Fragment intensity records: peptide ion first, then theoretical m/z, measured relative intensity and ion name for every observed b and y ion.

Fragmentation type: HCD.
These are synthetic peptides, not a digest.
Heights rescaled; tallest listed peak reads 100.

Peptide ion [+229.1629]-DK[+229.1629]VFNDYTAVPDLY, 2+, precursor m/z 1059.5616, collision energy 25
(295.165 5%) [y2]
(345.197 3%) [b1]
(507.245 54%) [y4]
(606.313 5%) [y5]
(670.866 5%) [b7++]
(721.390 11%) [b8++]
(756.909 53%) [b9++]
(806.443 100%) [b10++]
(912.483 13%) [b12++]
(969.025 6%) [b13++]
(1177.662 3%) [b6]
(1512.810 2%) [b9]
(1611.878 6%) [b10]

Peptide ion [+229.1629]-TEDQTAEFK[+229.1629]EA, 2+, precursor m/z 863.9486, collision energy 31
(331.218 21%) [b1]
(460.260 27%) [b2]
(575.287 100%) [b3]
(576.355 12%) [y3]
(703.346 16%) [b4]
(723.424 29%) [y4]
(754.904 27%) [b9++]
(804.394 16%) [b5]
(819.425 37%) [b10++]
(852.466 14%) [y5]
(875.431 14%) [b6]
(923.504 17%) [y6]
(1004.473 24%) [b7]
(1024.551 10%) [y7]
(1151.542 8%) [b8]
(1152.610 31%) [y8]
(1267.637 11%) [y9]
(1396.679 4%) [y10]

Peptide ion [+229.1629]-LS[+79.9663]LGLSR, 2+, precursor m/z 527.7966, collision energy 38
(175.119 100%) [y1]
(262.151 23%) [y2]
(343.254 45%) [b1]
(375.235 8%) [y3]
(432.257 26%) [y4]
(510.253 6%) [b2]
(545.341 45%) [y5]
(623.337 2%) [b3]
(680.358 14%) [b4]
(793.442 5%) [b5]

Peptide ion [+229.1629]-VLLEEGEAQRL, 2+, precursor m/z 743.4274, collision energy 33
(288.203 7%) [y2]
(329.239 100%) [b1]
(416.262 5%) [y3]
(442.323 58%) [b2]
(487.299 44%) [y4]
(555.407 37%) [b3]
(616.341 3%) [y5]
(673.363 46%) [y6]
(677.880 38%) [b10++]
(684.449 44%) [b4]
(802.405 33%) [y7]
(813.492 34%) [b5]
(870.513 14%) [b6]
(931.448 28%) [y8]
(999.556 38%) [b7]
(1044.532 38%) [y9]
(1070.593 16%) [b8]
(1157.616 54%) [y10]
(1198.652 7%) [b9]

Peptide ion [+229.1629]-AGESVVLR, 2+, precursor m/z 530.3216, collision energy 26
(175.119 100%) [y1]
(288.203 5%) [y2]
(301.207 14%) [b1]
(387.271 3%) [y3]
(486.340 4%) [y4]
(487.271 32%) [b3]
(573.372 34%) [y5]
(574.303 8%) [b4]
(673.372 49%) [b5]
(702.414 4%) [y6]
(759.436 24%) [y7]
(772.440 84%) [b6]
(885.524 90%) [b7]

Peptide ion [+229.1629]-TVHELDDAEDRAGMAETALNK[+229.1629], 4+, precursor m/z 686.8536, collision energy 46
(284.176 40%) [b3++]
(331.218 41%) [b1]
(348.698 20%) [b4++]
(376.276 38%) [y1]
(405.240 3%) [b5++]
(430.286 100%) [b2]
(462.753 7%) [b6++]
(490.319 62%) [y2]
(520.267 12%) [b7++]
(555.785 3%) [b8++]
(567.345 32%) [b3]
(603.403 26%) [y3]
(620.306 2%) [b9++]
(674.440 10%) [y4]
(677.820 2%) [b10++]
(696.388 14%) [b4]
(755.870 3%) [b11++]
(775.488 5%) [y5]
(809.472 2%) [b5]
(819.900 5%) [b13++]
(885.420 5%) [b14++]
(920.938 2%) [b15++]
(924.499 6%) [b6]
(985.460 4%) [b16++]
(1039.526 8%) [b7]
(1354.632 2%) [b10]

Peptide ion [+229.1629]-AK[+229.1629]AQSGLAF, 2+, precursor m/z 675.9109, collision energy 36
(166.086 7%) [y1]
(237.123 6%) [y2]
(301.207 3%) [b1]
(429.284 17%) [b4++]
(472.800 21%) [b5++]
(501.311 100%) [b6++]
(557.853 86%) [b7++]
(593.371 50%) [b8++]
(658.465 4%) [b2]
(729.502 3%) [b3]
(857.561 5%) [b4]
(944.593 2%) [b5]
(1001.614 8%) [b6]
(1050.615 2%) [y8]
(1114.698 3%) [b7]
(1185.736 1%) [b8]

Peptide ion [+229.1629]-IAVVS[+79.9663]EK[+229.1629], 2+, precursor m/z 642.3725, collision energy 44
(343.254 78%) [b1]
(376.276 56%) [y1]
(414.291 100%) [b2]
(505.318 14%) [y2]
(513.360 47%) [b3]
(612.428 16%) [b4]

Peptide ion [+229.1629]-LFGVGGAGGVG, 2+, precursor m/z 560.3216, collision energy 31
(175.108 13%) [y2]
(232.129 2%) [y3]
(289.151 3%) [y4]
(343.254 3%) [b1]
(490.323 4%) [b2]
(547.344 5%) [b3]
(646.413 20%) [b4]
(703.434 9%) [b5]
(760.456 42%) [b6]
(831.493 17%) [b7]
(888.514 17%) [b8]
(945.536 100%) [b9]

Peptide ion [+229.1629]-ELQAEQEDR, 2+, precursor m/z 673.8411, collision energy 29
(175.119 88%) [y1]
(290.146 61%) [y2]
(359.213 36%) [b1]
(472.297 18%) [b2]
(547.247 33%) [y4]
(600.355 24%) [b3]
(671.393 9%) [b4]
(747.327 6%) [y6]
(800.435 55%) [b5]
(875.385 18%) [y7]
(928.494 18%) [b6]
(988.469 27%) [y8]
(1057.536 61%) [b7]
(1172.563 100%) [b8]

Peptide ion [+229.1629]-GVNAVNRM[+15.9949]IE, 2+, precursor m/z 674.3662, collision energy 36
(287.192 33%) [b1]
(386.260 33%) [b2]
(470.780 100%) [b7++]
(500.303 17%) [b3]
(544.298 17%) [b8++]
(571.340 50%) [b4]
(600.840 17%) [b9++]
(670.409 50%) [b5]
(784.451 17%) [b6]

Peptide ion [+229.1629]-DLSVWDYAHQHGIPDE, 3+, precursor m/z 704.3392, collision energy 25
(148.060 1%) [y1]
(263.087 5%) [y2]
(360.140 100%) [y3]
(458.281 1%) [b2]
(466.715 1%) [y8++]
(473.224 1%) [y4]
(545.313 2%) [b3]
(583.765 2%) [y10++]
(644.382 5%) [b4]
(658.827 2%) [b9++]
(722.857 5%) [b10++]
(791.386 7%) [b11++]
(819.897 26%) [b12++]
(876.439 100%) [b13++]
(932.422 1%) [y8]
(945.488 4%) [b6]
(1003.459 2%) [y9]
(1179.588 1%) [b8]

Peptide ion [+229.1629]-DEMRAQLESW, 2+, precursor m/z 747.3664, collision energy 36
(205.097 48%) [y1]
(292.129 40%) [y2]
(345.197 57%) [b1]
(474.240 50%) [b2]
(480.742 23%) [b6++]
(601.805 100%) [b8++]
(605.280 35%) [b3]
(761.381 12%) [b4]
(832.418 20%) [b5]
(960.477 18%) [b6]
(1020.493 54%) [y8]
(1073.561 13%) [b7]
(1149.536 93%) [y9]
(1202.604 22%) [b8]

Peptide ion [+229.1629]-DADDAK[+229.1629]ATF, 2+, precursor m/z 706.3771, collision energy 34
(166.086 8%) [y1]
(267.134 3%) [y2]
(345.197 64%) [b1]
(416.234 17%) [b2]
(531.261 64%) [b3]
(537.795 47%) [b6++]
(573.314 37%) [b7++]
(623.838 29%) [b8++]
(646.288 100%) [b4]
(695.429 11%) [y4]
(717.325 19%) [b5]
(766.466 51%) [y5]
(881.493 21%) [y6]
(996.520 6%) [y7]
(1067.557 14%) [y8]